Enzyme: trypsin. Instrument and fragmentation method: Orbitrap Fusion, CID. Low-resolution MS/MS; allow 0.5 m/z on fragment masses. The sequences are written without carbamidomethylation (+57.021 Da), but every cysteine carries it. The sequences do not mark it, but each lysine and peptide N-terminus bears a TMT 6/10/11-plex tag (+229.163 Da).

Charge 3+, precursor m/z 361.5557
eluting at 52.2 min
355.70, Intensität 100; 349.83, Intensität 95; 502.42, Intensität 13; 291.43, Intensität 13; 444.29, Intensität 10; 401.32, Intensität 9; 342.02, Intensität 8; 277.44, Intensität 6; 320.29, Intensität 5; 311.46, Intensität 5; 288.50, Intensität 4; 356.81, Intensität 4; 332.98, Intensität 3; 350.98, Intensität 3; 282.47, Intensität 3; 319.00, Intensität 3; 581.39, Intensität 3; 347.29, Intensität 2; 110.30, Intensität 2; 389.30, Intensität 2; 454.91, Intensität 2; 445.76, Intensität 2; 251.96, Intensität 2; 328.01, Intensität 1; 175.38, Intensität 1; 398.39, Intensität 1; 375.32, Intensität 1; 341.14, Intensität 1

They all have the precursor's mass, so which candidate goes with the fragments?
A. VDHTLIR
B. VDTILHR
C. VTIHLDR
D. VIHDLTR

Pick A, VDHTLIR. Series b and y, matched ions: 12 for A, 4 for B, 3 for C and 4 for D.

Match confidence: 0.95
Explained peaks: 291.43 -> b3++ | 311.46 -> y5-H2O++ | 320.29 -> y5++ | 342.02 -> b4++ | 355.70 -> parent-H2O+++ | 401.32 -> y3+ | 444.29 -> b2+ | 502.42 -> y4+ | 581.39 -> b3+